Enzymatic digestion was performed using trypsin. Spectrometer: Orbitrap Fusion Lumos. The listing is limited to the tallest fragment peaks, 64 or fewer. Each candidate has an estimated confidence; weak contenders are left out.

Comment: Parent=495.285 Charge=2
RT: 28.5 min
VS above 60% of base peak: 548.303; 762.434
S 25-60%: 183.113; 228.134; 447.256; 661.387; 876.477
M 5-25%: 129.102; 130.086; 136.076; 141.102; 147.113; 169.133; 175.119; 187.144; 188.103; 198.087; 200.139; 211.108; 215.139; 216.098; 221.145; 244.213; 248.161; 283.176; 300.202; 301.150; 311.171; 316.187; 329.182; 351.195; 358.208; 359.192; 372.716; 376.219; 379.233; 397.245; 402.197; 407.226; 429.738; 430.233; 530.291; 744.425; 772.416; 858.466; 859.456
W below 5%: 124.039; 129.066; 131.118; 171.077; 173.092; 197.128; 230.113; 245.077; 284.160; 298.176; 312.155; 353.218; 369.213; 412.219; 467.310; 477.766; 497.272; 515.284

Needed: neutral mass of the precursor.
The calculation (m/z − 1.00728) × 2 returns 988.555 Da.

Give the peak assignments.
147.11 [y1 +K]; 248.16 [y2 +T]; 376.22 [y3 +Q]; 447.26 [y4 +A]; 548.30 [y5 +T]; 661.39 [y6 +I]; 762.43 [y7 +T]; 876.48 [y8 +N]; 228.13 [b2 +IN]; 329.18 [b3 +T]; 129.10 [y1-H2O]; 130.09 [y1-NH3]; 358.21 [y3-H2O]; 359.19 [y3-NH3]; 430.23 [y4-NH3]; 530.29 [y5-H2O]; 744.43 [y7-H2O]; 372.72 [y7-H2O++]; 858.47 [y8-H2O]; 859.46 [y8-NH3]; 429.74 [y8-H2O++]; 211.11 [b2-NH3]; 311.17 [b3-H2O]; 312.16 [b3-NH3]; 200.14 [a2]; 173.09 [internal TA]; 187.14 [internal TI-CO]; 188.10 [internal NT-CO]; 197.13 [internal TI-H2O]; 198.09 [internal NT-H2O]; 215.14 [internal TI]; 216.10 [internal NT]; 230.11 [internal QT]; 298.18 [internal TIT-H2O]; 301.15 [internal TAQ]; 316.19 [internal TIT]; 402.20 [internal TAQT]

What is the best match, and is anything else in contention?
INTITAQTK
Estimated confidence: very strong

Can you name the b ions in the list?
b2 and b3.

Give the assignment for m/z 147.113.
The peak at m/z 147.113 is the ion y1, which here means the last residue (K), charge 1+.

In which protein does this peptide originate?
Uncharacterized protein (EHI_160980, C4M2R6), residues 31 to 39.